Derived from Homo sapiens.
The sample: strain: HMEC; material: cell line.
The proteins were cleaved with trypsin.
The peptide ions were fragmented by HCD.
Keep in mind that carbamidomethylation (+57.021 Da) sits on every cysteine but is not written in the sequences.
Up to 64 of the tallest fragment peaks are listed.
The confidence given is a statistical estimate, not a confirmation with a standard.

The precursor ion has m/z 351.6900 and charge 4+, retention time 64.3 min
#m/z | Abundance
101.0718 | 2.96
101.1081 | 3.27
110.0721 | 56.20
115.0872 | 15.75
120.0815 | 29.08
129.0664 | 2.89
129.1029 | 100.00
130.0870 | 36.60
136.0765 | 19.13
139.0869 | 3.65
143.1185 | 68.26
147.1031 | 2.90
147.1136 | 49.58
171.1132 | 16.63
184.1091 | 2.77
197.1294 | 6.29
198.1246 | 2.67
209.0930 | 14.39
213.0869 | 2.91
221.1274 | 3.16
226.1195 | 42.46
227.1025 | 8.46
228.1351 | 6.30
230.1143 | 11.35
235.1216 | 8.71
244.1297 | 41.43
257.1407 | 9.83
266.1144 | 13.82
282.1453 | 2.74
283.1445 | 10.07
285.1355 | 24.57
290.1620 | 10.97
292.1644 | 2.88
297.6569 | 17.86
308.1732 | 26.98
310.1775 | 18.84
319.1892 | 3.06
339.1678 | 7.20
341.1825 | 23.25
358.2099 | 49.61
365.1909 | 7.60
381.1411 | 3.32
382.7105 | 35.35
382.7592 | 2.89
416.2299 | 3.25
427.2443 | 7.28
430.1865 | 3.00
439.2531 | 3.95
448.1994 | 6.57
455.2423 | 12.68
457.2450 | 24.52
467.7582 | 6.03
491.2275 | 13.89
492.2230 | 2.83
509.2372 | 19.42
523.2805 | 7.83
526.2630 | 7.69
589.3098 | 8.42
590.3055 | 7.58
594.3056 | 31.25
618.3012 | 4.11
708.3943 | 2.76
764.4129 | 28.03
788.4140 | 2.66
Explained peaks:
147.1136,y1 +K
310.1775,y2 +Y
457.2450,y3 +F
594.3056,y4 +H
297.6569,y4^2
764.4129,y6 +GL
382.7105,y6^2
439.2531,y7^2 +L
467.7582,y8^2 +G
244.1297,b2 +KD
341.1825,b3 +P
129.1029,y1-H2O
130.0870,y1-NH3
292.1644,y2-H2O
226.1195,b2-H2O
227.1025,b2-NH3
509.2372,b5-H2O
101.1081,a1
143.1185,internal-GL-CO
171.1132,internal-GL
213.0869,internal-DP
228.1351,internal-GLG
257.1407,internal-HF-CO
285.1355,internal-HF
308.1732,internal-GLH
448.1994,internal-HFY
455.2423,internal-GLHF
110.0721,imm. H
120.0815,imm. F
136.0765,imm. Y
Proposed sequence: KDPQ[Deamidated]GLGLHFYK (possible); or KDPQGLGLHFYK at M+1 (unlikely)
Deamidation and a 13C precursor both add about 1 Da.
Neutral mass: 1402.731 Da